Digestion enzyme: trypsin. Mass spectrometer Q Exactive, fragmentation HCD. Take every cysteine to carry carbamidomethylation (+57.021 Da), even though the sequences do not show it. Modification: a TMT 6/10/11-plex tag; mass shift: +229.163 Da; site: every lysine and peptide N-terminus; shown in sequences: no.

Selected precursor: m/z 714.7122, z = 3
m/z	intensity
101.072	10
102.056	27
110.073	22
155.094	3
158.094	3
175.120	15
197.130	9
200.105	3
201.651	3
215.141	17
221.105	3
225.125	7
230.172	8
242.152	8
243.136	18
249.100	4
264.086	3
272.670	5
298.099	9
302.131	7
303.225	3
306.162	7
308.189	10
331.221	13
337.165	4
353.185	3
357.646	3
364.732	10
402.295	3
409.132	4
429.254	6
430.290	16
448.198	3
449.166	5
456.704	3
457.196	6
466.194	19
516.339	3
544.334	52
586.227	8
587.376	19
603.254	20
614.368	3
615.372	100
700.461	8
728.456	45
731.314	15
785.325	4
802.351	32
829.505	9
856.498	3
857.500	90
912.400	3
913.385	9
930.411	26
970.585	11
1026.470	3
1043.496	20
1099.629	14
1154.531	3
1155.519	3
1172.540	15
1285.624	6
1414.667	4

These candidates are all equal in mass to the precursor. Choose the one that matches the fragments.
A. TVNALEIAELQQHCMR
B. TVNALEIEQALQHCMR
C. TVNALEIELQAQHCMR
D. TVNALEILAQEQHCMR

Candidate C. How many b and y ions does each candidate match? 16 for A, 18 for B, 20 for C and 16 for D.

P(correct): 0.99
Peak assignments:
m/z 615.372: b4
m/z 857.500: b6
m/z 544.334: b3
m/z 728.456: b5
m/z 802.351: y6
m/z 102.056: imm E
m/z 930.411: y7
m/z 110.073: imm H
m/z 603.254: y4
m/z 1043.496: y8
m/z 587.376: a4
m/z 466.194: y3
m/z 243.136: int(LE)
m/z 215.141: int(LE-CO)
m/z 430.290: b2
m/z 175.120: y1
m/z 1172.540: y9
m/z 731.314: y5
m/z 1099.629: b8
m/z 331.221: b1
m/z 970.585: b7
m/z 101.072: imm Q
m/z 829.505: a6
m/z 298.099: int(HC)
m/z 913.385: y7-NH3
m/z 230.172: tag ion
m/z 586.227: y4-NH3
m/z 700.461: a5
m/z 242.152: int(LQ)
m/z 225.125: int(LE-H2O)
m/z 306.162: y2
m/z 302.131: y4 2+
m/z 1285.624: y10
m/z 457.196: y7-NH3 2+
m/z 449.166: y3-NH3
m/z 785.325: y6-NH3
m/z 337.165: int(AQH)
m/z 1414.667: y11
m/z 1026.470: y8-NH3
m/z 1155.519: y9-NH3
m/z 516.339: a3
m/z 158.094: y1-NH3
m/z 303.225: a1
m/z 402.295: a2
m/z 200.105: int(QA)
m/z 357.646: y5-NH3 2+
m/z 1154.531: y9-H2O